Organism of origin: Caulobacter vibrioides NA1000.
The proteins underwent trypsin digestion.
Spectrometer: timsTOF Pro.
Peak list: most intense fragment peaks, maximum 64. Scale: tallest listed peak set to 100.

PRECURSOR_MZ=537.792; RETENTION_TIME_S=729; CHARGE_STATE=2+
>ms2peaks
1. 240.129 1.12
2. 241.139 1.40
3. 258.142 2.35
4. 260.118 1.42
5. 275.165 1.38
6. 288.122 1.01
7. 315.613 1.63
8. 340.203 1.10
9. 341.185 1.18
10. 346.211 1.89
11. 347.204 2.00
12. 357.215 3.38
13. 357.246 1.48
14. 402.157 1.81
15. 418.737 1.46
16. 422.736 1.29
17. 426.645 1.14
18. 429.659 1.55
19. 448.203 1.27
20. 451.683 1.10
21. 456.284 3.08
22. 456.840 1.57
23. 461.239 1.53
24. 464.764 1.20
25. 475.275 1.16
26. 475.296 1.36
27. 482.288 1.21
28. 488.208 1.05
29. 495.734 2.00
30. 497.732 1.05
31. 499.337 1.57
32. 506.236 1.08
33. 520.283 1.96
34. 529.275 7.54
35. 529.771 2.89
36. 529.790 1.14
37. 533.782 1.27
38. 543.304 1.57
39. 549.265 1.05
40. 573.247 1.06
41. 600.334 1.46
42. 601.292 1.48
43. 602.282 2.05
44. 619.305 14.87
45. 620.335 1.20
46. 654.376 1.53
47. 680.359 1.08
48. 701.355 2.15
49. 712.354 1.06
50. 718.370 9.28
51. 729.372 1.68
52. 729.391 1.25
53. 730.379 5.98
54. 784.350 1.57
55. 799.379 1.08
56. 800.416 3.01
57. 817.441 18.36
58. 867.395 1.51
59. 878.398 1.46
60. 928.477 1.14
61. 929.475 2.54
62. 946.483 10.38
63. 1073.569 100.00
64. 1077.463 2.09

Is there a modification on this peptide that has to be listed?
No, nothing to report.

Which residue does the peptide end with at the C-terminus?
Residue: lysine (K).

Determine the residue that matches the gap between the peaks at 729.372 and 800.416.
The difference is 71.044, which corresponds to alanine (A), residue mass 71.037.

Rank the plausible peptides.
{"KEVVASDAQK": "99%"}

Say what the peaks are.
y3 = 346.21, y4 = 461.24, y6 = 619.31, y7 = 718.37, y8 = 817.44, y9 = 946.48, b2 = 258.14, b3 = 357.22, b4 = 456.28, b7 = 729.37, b8 = 800.42, b9 = 928.48, y6-H2O = 601.29, y6-NH3 = 602.28, y7-NH3 = 701.36, y9-NH3 = 929.48, b7-NH3 = 712.35, parent-NH3 2+ = 529.28